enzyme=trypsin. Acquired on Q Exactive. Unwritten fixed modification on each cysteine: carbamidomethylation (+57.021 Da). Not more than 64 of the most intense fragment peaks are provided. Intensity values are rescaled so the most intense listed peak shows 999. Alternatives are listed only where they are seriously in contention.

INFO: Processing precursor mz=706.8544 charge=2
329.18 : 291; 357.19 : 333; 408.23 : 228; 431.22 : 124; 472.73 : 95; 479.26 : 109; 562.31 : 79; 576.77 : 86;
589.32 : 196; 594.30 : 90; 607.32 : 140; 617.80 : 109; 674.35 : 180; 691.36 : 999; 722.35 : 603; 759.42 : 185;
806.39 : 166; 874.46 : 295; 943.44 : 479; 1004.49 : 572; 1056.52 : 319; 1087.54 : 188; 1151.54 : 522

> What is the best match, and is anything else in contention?
GADILHDPWFNK 99%

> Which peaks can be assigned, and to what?
594.30 [y4], 691.36 [y5], 806.39 [y6], 943.44 [y7], 1056.52 [y8], 607.32 [b6], 722.35 [b7], 576.77 [b10++], 589.32 [b6-H2O], 479.26 [int(DILH)]

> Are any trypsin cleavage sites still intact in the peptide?
No missed cleavages.

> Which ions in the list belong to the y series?
y4, y5, y6, y7 and y8.

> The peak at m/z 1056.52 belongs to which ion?
The peak at m/z 1056.52 is assigned to y8, which represents the last 8 residues (LHDPWFNK), charge 1+.